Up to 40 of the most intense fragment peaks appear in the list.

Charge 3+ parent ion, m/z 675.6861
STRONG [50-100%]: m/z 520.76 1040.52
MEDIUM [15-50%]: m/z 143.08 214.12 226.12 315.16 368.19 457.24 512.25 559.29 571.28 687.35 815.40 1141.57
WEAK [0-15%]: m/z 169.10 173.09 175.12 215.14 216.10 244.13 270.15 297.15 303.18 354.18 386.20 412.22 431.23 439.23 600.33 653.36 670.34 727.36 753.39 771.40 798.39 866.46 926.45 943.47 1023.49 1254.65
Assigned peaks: 175.12: y1; 303.18: y2; 431.23: y3; 559.29: y4; 687.35: y5; 815.40: y6; 943.47: y7; 1040.52: y8; 520.76: y8++; 1141.57: y9; 571.28: y9++; 1254.65: y10; 143.08: b2; 214.12: b3; 315.16: b4; 386.20: b5; 457.24: b6; 771.40: b9; 798.39: y6-NH3; 926.45: y7-NH3; 1023.49: y8-NH3; 512.25: y8-NH3++; 297.15: b4-H2O; 368.19: b5-H2O; 439.23: b6-H2O; 753.39: b9-H2O; 173.09: int(AT); 215.14: int(TL); 216.10: int(NT); 226.12: int(PQ); 244.13: int(AAT); 354.18: int(PQQ)
Proposed peptide: AAATAAVNTLTPQQQQQQR (99%)
PTMs: none | Residues whose order the peaks leave open: V7-T9

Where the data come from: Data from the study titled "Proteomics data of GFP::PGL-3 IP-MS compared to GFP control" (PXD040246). The sample was prepared from Caenorhabditis elegans. Recorded for this sample: material: embryos; treatment: heat stress (26 °C); extract: GFP-Trap immunoprecipitation. The protein sample was treated with trypsin for digestion. Which instrument and fragmentation? Orbitrap Exploris 480 and HCD.